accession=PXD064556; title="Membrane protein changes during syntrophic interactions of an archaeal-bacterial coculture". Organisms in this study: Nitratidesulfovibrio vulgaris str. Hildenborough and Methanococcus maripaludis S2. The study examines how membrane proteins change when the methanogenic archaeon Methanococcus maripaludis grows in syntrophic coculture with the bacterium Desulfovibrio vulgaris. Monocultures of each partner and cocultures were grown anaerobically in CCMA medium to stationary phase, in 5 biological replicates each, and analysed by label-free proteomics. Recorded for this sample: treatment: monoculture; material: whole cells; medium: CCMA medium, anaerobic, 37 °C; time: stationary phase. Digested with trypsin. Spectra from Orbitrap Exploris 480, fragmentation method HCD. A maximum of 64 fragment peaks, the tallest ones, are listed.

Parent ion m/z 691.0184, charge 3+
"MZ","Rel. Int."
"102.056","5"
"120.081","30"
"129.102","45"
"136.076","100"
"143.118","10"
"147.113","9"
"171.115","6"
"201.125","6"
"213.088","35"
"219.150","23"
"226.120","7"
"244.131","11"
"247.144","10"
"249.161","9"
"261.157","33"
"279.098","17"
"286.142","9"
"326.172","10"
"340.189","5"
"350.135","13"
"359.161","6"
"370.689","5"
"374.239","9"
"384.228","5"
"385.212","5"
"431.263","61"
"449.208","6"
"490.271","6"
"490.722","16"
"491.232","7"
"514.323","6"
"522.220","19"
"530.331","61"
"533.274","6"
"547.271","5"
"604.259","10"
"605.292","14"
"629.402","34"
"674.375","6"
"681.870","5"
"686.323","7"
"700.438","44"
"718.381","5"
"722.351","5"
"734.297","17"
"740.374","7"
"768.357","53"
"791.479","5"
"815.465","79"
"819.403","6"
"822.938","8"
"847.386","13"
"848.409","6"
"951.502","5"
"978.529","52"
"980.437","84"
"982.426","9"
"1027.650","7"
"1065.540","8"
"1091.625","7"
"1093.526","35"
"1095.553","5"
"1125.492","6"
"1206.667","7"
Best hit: FVKDDYPDIYDAVVGLNK
Assignment confidence: 0.99
PTMs: none | Theoretical neutral mass: 2070.0310 Da | Measured neutral mass: 2070.033 Da | Stretches of unproven order: F1-V2, K3-D4, P7-D8
Assigned peaks: 136.076 = imm. Y | 980.437 = b8 | 815.465 = y8 | 530.331 = y5 | 431.263 = y4 | 768.357 = b6 | 978.529 = y9 | 129.102 = y1-H2O | 700.438 = y7 | 1093.526 = b9 | 213.088 = int. PD | 629.402 = y6 | 261.157 = y2 | 120.081 = imm. F | 219.150 = a2 | 522.220 = int. KDDY | 279.098 = int. DY | 490.722 = b8++ | 605.292 = b5 | 350.135 = int. YDA | 244.131 = y2-NH3 | 143.118 = int. AV-CO | 326.172 = int. PDI | 604.259 = int. PDIYD | 247.144 = b2 | 286.142 = int. DAV | 374.239 = y3 | 147.113 = y1 | 1091.625 = y10 | 171.115 = int. AV | 449.208 = int. YDAV | 490.271 = b4 | 547.271 = b9++ | 385.212 = int. DAVV | 384.228 = int. VGLN